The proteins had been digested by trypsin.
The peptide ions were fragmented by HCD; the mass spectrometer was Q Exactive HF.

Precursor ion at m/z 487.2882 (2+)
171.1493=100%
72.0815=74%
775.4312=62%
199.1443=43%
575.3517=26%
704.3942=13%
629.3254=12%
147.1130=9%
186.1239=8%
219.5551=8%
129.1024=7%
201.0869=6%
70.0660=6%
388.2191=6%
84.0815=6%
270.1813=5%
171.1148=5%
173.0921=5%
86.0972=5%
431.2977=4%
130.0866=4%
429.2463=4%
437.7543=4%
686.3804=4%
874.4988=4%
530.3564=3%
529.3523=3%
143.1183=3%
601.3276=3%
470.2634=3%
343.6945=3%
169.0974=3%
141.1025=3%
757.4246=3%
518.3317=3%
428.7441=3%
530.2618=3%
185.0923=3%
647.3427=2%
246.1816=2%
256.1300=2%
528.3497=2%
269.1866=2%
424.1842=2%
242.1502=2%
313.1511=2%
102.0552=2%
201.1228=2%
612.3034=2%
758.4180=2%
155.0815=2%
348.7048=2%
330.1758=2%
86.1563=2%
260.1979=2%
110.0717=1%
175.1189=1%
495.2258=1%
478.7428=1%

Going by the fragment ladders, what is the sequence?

In neutral form, the 2+ precursor at m/z 487.2882 has a mass of 972.562 Da.

y series, C-terminal residue first, counted from water plus a proton (19.018):
y1 147.1130: +128.0952 = K
y2 246.1816: +99.0686 = V
y3 431.2977: +185.1161 = K(+57.02)
y4 518.3317: +87.0340 = S
y5 575.3517: +57.0200 = G
y6 704.3942: +129.0425 = E
y7 775.4312: +71.0370 = A
y8 874.4988: +99.0676 = V
Remaining mass between the last y ion and MH+: 99.07 = V

b ladder, read from the N-terminal end, beginning with a proton (1.007):
b2 199.1443: +198.1370 = a gap consistent with V + V
b3 270.1813: +71.0370 = A

The match is the peptide VVAEGSK(+57.02)VK. Its calculated mass is 972.560 Da.

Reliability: good, 90%
Ions assigned:
147.1130,y1+
246.1816,y2+
431.2977,y3+
518.3317,y4+
575.3517,y5+
704.3942,y6+
775.4312,y7+
388.2191,y7++
874.4988,y8+
437.7543,y8++
199.1443,b2+
270.1813,b3+
129.1024,y1-H2O+
130.0866,y1-NH3+
686.3804,y6-H2O+
343.6945,y6-H2O++
757.4246,y7-H2O+
428.7441,y8-H2O++
171.1493,a2+
143.1183,VA-CO internal
171.1148,VA internal
173.0921,AE-CO internal
201.0869,AE internal
330.1758,GSK(+57.02) internal
429.2463,GSK(+57.02)V internal
72.0815,immonium V
84.0815,immonium K-NH3
102.0552,immonium E